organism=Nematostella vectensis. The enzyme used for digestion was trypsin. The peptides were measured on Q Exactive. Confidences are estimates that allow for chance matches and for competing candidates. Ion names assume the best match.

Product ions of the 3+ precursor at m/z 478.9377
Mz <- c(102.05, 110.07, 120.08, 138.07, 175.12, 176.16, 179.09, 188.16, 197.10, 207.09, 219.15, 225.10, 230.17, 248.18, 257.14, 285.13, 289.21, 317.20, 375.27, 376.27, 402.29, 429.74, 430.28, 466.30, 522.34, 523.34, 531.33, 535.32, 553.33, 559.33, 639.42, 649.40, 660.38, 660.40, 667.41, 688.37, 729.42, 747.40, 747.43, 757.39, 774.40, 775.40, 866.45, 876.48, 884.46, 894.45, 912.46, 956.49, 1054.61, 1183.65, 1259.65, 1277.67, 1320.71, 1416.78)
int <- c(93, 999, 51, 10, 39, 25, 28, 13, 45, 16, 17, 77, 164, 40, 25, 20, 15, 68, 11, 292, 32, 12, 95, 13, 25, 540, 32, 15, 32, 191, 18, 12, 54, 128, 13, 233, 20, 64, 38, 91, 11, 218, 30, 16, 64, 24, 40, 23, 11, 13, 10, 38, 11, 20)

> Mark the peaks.
376.27 y1 +K(tmt), 523.34 y2 +F, 660.40 y3 +H, 747.43 y4 +S, 876.48 y5 +E, 317.20 b1 +(tmt)-S, 430.28 b2 +I, 559.33 b3 +E, 688.37 b4 +E, 775.40 b5 +S, 912.46 b6 +H, 729.42 y4-H2O, 429.74 y5-H2O^2, 757.39 b5-H2O, 894.45 b6-H2O, 289.21 a1, 402.29 a2, 531.33 a3, 660.38 a4, 747.40 a5, 884.46 a6, 197.10 int SH-CO, 207.09 int SH-H2O, 225.10 int SH, 257.14 int HF-CO, 285.13 int HF, 102.05 Imm-E, 110.07 Imm-H, 120.08 Imm-F, 230.17 cleaved tag

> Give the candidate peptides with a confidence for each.
(tmt)-SIEESHFK(tmt) (prob. 0.99)

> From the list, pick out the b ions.
b1, b2, b3, b4, b5 and b6.